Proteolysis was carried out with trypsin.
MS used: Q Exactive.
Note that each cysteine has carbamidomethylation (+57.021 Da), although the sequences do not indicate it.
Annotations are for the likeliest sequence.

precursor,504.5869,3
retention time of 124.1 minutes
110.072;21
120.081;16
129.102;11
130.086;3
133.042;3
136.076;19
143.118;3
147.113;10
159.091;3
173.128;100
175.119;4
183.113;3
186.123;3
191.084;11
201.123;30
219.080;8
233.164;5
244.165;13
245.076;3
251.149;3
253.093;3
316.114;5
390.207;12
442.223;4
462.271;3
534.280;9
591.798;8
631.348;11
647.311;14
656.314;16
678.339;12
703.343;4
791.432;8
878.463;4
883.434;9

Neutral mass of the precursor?
Result 1510.739 Da; calc: (m/z − 1.00728) × 3.

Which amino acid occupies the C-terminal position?
Arginine, symbol R.

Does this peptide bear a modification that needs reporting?
No, none.

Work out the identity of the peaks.
175.119 (y(1)); 390.207 (y(4)); 631.348 (y(6)); 883.434 (y(8)); 442.223 (y(8)^2+); 534.280 (y(10)^2+); 591.798 (y(11)^2+); 656.314 (y(12)^2+); 201.123 (b(2)); 647.311 (y(12)-H2O^2+); 183.113 (b(2)-H2O); 173.128 (a(2)); 245.076 (internal-ED); 253.093 (internal-DH); 316.114 (internal-EDA); 110.072 (immonium H)

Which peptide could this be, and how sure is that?
SLEDAIDHQIASGR
Certainty: 0.99

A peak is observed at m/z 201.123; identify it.
m/z 201.123 represents b(2), namely the first 2 residues (SL), charge 1+.

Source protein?
40S ribosomal protein S8 (RS8, B8CB96, Thalassiosira pseudonana), residues 153 to 166.

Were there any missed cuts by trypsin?
None.